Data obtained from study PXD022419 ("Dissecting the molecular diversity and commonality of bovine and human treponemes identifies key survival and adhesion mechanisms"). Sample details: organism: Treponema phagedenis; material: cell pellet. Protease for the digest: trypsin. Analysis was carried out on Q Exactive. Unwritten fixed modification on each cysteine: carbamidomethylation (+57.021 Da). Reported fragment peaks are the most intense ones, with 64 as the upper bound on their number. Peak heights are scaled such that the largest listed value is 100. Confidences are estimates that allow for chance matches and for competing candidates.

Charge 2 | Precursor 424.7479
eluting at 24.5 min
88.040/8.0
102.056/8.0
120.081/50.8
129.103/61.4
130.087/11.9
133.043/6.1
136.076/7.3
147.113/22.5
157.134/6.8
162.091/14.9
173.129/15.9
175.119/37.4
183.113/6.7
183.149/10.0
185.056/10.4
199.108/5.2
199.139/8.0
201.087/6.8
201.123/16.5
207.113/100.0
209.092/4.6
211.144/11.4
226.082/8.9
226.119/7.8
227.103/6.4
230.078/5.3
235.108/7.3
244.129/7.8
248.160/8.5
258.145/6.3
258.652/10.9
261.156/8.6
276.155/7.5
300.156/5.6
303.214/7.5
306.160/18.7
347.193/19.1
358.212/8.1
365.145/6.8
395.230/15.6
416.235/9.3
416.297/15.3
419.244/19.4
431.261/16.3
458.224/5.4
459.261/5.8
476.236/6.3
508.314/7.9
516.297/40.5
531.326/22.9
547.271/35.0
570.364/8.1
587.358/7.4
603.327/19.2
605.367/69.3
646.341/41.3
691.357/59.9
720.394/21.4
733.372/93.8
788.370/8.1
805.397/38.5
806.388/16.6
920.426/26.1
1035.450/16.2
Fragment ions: 147.113 [y1] | 248.160 [y2] | 395.230 [y3] | 508.314 [y4] | 605.367 [y5] | 720.394 [y6] | 244.129 [b2] | 129.103 [y1-H2O] | 130.087 [y1-NH3] | 587.358 [y5-H2O] | 226.119 [b2-H2O] | 227.103 [b2-NH3] | 416.235 [precursor-NH3^2] | 358.212 [int(PLF)] | 459.261 [int(PLFT)] | 88.040 [immonium D] | 120.081 [immonium F]
ID: KDPLFTK [99%]
Modifications: none | Monoisotopic mass: 847.4804 Da | Mass error: +1.1 ppm | Bond coverage: 6 of 6 | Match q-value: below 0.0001 | From protein: Alpha/beta hydrolase (FUT82_04510, A0A0B7GWL1) | Position in protein: 194-200 | Order not shown by the fragments: none
Likely co-fragmented peptide: ISVAEAEK [z=2] - 201.123 [b2] | 276.155 [y2] | 347.193 [y3] | 476.236 [y4] | 547.271 [y5] | 646.341 [y6] | 733.372 [y7]